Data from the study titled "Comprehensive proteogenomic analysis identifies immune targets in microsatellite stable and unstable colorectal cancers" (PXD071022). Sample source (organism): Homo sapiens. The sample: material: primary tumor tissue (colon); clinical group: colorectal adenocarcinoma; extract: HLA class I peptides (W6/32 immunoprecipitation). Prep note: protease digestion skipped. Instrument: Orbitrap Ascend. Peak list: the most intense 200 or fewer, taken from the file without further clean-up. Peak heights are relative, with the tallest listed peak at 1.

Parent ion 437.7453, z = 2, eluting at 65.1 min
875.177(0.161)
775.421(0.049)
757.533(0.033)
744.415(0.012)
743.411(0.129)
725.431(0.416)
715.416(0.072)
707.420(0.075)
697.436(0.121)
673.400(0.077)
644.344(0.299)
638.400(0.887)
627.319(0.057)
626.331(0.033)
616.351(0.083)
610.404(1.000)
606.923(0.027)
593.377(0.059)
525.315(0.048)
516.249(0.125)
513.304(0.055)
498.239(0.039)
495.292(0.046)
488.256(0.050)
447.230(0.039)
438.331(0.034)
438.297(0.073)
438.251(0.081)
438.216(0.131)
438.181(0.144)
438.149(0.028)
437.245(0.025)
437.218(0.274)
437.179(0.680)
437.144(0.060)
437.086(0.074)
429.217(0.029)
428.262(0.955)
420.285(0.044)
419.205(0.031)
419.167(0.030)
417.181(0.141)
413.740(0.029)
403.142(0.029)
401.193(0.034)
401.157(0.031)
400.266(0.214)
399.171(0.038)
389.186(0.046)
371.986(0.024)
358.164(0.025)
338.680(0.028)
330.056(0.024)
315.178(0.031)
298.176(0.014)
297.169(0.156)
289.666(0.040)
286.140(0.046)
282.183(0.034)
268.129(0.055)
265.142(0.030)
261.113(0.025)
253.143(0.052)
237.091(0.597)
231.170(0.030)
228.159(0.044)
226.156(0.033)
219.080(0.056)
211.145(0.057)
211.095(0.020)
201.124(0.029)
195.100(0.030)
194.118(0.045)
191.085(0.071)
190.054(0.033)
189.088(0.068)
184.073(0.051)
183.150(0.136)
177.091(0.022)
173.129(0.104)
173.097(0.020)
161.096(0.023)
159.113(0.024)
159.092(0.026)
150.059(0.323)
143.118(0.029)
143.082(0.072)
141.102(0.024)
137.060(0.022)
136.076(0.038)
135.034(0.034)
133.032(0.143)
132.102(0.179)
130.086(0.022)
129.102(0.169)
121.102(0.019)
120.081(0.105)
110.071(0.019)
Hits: {"RTGIPISM": 0.99}
Elemental formula: C37H67N11O11S; Calculated monoisotopic mass: 873.4742 Da; Precursor error: +2.1 ppm; Backbone bonds with an ion: 5 of 7; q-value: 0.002; Precursor neutral mass: 873.476 Da
Interpreted peaks: 150.059 (y1+); 173.129 (int. IS-CO); 183.150 (int. IP-CO); 201.124 (int. IS); 211.145 (int. IP); 219.080 (y2-H2O+); 237.091 (y2+); 297.169 (b3-H2O+); 298.176 (int. PIS); 315.178 (b3+); 400.266 (a4+); 428.262 (b4+); 429.217 (y4-H2O+); 447.230 (y4+); 525.315 (b5+); 610.404 (a6+); 638.400 (b6+); 697.436 (a7+); 707.420 (b7-H2O+); 725.431 (b7+)